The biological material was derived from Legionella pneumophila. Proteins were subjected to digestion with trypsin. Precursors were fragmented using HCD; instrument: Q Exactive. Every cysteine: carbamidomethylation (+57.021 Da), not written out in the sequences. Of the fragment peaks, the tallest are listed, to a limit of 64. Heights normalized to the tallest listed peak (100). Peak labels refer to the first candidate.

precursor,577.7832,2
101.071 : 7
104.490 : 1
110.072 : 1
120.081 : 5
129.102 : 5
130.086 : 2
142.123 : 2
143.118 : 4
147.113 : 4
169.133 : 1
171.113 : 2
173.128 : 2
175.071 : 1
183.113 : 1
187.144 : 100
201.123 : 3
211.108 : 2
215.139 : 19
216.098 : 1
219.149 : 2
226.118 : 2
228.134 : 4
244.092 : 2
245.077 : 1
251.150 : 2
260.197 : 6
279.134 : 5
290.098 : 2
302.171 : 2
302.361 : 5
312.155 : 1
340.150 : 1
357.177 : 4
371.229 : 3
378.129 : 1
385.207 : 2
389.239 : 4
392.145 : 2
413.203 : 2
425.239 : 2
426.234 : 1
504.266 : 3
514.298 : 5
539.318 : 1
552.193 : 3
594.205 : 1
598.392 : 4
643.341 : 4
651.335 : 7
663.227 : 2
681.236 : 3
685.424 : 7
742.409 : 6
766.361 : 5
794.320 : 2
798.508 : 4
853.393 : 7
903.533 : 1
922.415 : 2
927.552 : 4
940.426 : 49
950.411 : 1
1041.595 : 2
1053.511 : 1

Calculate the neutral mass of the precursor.
1153.552 Da, which is the difference m/z − 1.00728 multiplied by 2.

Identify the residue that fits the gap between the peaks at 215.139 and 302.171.
Delta = 87.032; match: serine (S) (residue mass 87.032).

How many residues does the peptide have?
The peptide has 10 residues.

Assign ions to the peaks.
147.113 (y(1)), 260.197 (y(2)), 389.239 (y(3)), 504.266 (y(4)), 651.335 (y(5)), 766.361 (y(6)), 853.393 (y(7)), 940.426 (y(8)), 1053.511 (y(9)), 215.139 (b(2)), 302.171 (b(3)), 129.102 (y(1)-H2O), 130.086 (y(1)-NH3), 371.229 (y(3)-H2O), 922.415 (y(8)-H2O), 187.144 (a(2)), 173.128 (int. LS-CO), 175.071 (int. SS), 183.113 (int. LS-H2O), 201.123 (int. LS), 245.077 (int. DE), 290.098 (int. SSD), 378.129 (int. DFD), 392.145 (int. FDE), 120.081 (F immonium)

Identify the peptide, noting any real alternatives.
TLSSDFDELK (99%)

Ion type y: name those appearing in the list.
y1, y2, y3, y4, y5, y6, y7, y8 and y9.